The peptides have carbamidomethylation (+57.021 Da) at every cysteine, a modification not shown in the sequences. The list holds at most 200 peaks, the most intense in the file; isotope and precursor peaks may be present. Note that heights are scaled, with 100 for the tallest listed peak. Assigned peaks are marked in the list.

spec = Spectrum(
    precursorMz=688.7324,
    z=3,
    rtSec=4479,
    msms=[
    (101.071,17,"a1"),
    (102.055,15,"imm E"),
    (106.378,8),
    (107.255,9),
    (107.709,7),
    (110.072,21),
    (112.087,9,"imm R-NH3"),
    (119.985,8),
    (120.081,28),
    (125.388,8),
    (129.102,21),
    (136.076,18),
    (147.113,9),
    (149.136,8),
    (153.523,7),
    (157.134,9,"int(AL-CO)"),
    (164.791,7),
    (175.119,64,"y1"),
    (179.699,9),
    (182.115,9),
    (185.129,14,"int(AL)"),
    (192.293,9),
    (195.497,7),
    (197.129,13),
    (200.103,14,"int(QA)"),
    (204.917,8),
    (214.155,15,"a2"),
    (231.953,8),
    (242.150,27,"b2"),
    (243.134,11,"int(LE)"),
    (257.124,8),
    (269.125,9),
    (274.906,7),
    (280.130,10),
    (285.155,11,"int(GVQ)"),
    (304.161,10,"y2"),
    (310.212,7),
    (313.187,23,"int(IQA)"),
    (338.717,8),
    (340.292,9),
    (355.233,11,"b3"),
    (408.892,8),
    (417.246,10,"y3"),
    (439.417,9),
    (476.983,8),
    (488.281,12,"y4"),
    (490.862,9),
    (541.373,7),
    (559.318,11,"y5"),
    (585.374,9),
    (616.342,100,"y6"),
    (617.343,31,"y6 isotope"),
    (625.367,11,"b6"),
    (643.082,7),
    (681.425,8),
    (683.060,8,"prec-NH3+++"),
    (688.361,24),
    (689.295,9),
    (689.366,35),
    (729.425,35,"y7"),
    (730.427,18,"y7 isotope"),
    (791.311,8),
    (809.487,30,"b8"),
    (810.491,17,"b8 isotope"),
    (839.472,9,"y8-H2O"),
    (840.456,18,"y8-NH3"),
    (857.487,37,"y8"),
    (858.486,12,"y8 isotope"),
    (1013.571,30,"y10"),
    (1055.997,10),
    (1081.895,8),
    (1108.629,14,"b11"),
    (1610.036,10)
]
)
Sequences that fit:
1. QLIQAALALEGVQLGAALER	0.95
Elemental formula: C91H158N26O28 | Intensity explained: 59% | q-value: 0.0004 | Species: Escherichia coli | Residues whose order the peaks leave open: Q1-L2, Q4-A6, L7-A8, L9-E10

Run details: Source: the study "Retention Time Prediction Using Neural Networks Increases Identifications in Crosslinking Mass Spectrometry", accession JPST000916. The biological source of the sample is Escherichia coli. E. coli K-12 lysate SEC-fractionated, crosslinked with DSS, pooled, reduced/alkylated, LysC/trypsin digested, SCX and hSAX fractionated; nano-RP C18 50 cm LC, Q Exactive HF (or Fusion Lumos), top10 stepped-HCD, precursors z=3-6. Sample details: strain: K-12 BW25113; material: cell lysate (soluble high molecular weight proteome); treatment: crosslinked with disuccinimidyl suberate; extract: SEC fractions pooled, SCX and hSAX fractionation; fraction: SCX 18, hSAX 10. Digested with trypsin.